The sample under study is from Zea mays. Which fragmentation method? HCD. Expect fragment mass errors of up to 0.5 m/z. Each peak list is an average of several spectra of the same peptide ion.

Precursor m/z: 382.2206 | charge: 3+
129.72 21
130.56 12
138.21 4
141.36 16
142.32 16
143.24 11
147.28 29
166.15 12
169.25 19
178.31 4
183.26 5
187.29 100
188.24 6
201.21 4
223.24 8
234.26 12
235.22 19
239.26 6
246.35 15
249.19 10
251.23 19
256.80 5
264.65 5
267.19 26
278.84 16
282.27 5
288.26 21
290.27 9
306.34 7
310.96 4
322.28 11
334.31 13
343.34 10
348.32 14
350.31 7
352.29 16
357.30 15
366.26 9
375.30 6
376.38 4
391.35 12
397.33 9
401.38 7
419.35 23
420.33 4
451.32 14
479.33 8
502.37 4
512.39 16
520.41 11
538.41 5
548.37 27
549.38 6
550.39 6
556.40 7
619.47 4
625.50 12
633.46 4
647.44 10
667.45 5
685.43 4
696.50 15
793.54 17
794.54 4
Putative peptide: TIHPALHEVK (very high, 99%)
Elemental formula: C52H85N15O14; Calculated mass: 1143.6400 Da; Share of listed intensity explained: 37%; Bonds covered: 7 of 9; Stretches of unproven order: T1-H3
Interpreted peaks:
- y1, 147.28
- a2, 187.29
- y2, 246.35
- y4^2+, 256.80
- b3-H2O, 334.31
- b3, 352.29
- y3-H2O, 357.30
- y3, 375.30
- y7^2+, 397.33
- b5-H2O, 502.37
- y4, 512.39
- b5, 520.41
- y5, 625.50
- b6, 633.46
- y6, 696.50
- y7, 793.54
- y7 M+1, 794.54